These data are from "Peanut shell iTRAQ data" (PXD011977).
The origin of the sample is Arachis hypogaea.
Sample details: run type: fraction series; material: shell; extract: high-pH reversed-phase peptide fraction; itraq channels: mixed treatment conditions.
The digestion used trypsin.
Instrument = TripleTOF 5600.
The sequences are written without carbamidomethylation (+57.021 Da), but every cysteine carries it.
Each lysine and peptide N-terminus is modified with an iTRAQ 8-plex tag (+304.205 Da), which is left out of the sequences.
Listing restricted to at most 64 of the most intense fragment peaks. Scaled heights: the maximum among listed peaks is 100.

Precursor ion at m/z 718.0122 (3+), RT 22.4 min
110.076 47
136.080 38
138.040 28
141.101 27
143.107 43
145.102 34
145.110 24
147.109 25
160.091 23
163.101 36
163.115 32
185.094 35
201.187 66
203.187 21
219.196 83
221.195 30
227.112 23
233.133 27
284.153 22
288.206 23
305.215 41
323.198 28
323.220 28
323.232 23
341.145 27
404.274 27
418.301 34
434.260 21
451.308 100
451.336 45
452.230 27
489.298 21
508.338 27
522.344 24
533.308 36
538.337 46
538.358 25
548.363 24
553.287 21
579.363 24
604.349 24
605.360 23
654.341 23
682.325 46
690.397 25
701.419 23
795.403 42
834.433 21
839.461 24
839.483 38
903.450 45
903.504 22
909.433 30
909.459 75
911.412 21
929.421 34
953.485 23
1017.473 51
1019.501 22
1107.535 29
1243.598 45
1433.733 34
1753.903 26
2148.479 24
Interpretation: TM(+15.99)EINPENPIM(+15.99)EELR [90%]
Elemental formula: C83[13C]7H150N23[15N]O32S2
Theoretical neutral mass: 2151.0495 Da
Mass error: -16.1 ppm
Explained intensity: 18%
Backbone bonds with an ion: 6 of 14
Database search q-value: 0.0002
Order taken from the database: T1-M2, P6-N8, P9-E13, L14-R15
Ions assigned: y(2) at 288.206, y(7)(2+) at 452.230, b(2) at 553.287, a(3) at 654.341, b(3) at 682.325, b(4) at 795.403, y(7)-CH4SO at 839.461, y(7) at 903.450, b(5) at 909.459, y(10) at 1243.598